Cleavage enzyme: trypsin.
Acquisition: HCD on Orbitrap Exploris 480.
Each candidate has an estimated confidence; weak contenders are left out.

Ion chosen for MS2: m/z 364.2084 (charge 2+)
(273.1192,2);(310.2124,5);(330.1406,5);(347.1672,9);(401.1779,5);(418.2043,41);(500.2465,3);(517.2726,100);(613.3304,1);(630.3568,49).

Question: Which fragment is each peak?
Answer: 347.1672 y3 +GDR, 418.2043 y4 +A, 517.2726 y5 +V, 630.3568 y6 +L, 310.2124 b3 +PLV, 273.1192 y2-NH3, 330.1406 y3-NH3, 401.1779 y4-NH3, 500.2465 y5-NH3, 613.3304 y6-NH3

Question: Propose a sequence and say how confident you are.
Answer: PLVAGDR
Estimated probability: 0.99

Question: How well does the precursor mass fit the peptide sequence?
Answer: The calculated m/z equals 364.2085; accordingly, the error equals -0.3 ppm.

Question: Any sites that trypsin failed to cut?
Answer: The peptide contains none.